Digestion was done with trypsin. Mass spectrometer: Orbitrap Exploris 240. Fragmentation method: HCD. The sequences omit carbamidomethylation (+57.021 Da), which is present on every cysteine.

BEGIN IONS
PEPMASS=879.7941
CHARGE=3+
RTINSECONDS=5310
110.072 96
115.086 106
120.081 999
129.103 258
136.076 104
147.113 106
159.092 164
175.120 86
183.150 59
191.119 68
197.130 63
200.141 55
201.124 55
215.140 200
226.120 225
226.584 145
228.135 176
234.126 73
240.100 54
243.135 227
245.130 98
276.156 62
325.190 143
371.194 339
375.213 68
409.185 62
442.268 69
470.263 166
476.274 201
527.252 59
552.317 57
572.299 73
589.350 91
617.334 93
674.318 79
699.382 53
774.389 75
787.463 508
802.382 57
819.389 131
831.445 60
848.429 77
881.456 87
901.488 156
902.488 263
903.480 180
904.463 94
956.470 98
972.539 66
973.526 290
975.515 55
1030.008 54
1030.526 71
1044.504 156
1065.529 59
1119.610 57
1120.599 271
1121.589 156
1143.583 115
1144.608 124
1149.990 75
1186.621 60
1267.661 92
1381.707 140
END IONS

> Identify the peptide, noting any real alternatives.
LEQVFSDPQVLNFFAN(+0.98)PTITVEK
ID confidence: 98%

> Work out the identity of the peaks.
147.113 is y1 +K, 276.156 is y2 +E, 476.274 is y4 +TV, 589.350 is y5 +I, 787.463 is y7 +PT, 902.488 is y8 +N(+0.98), 973.526 is y9 +A, 1120.599 is y10 +F, 1267.661 is y11 +F, 1381.707 is y12 +N, 243.135 is b2 +LE, 371.194 is b3 +Q, 470.263 is b4 +V, 617.334 is b5 +F, 819.389 is b7 +SD, 1044.504 is b9 +PQ, 1143.583 is b10 +V, 129.103 is y1-H2O, 901.488 is y16-NH3^2, 215.140 is a2, 442.268 is a4, 200.141 is internal QV-CO, 201.124 is internal TV, 226.120 is internal PQ, 228.135 is internal QV, 325.190 is internal PQV, 552.317 is internal PQVLN, 699.382 is internal PQVLNF, 120.081 is Imm-F

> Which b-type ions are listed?
b2, b3, b4, b5, b7, b9 and b10.

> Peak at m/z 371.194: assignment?
That peak, m/z 371.194, is b3: the first 3 residues (LEQ), charge 1+.

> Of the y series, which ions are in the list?
y1, y2, y4, y5, y7, y8, y9, y10, y11 and y12.

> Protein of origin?
ATP synthase subunit delta, chloroplastic (ATPD, Q9SSS9), residues 79 to 101.